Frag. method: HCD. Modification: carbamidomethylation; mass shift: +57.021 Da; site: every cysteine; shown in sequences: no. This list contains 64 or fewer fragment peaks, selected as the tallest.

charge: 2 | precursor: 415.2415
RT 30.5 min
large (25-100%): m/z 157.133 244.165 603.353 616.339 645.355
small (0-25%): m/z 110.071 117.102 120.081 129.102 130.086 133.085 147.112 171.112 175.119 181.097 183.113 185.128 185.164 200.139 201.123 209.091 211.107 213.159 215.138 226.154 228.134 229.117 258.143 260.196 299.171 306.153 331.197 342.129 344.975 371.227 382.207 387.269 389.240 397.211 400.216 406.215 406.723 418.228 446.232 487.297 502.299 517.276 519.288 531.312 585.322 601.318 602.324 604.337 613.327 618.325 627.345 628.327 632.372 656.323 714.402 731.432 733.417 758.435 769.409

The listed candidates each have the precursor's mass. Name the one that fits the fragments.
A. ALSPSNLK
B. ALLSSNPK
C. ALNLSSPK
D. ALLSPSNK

Candidate C: ALNLSSPK.

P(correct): 0.99
Peak labels: y1-H2O 129.102; y1-NH3 130.086; y1 147.112; a2 157.133; internal LS-H2O 183.113; b2 185.128; internal LN-CO 200.139; internal LS 201.123; y2-H2O 226.154; internal LN 228.134; y2 244.165; b3 299.171; y3 331.197; y4-H2O 400.216; y4 418.228; y5 531.312; y6-H2O 627.345; y6-NH3 628.327; y6 645.355; y7 758.435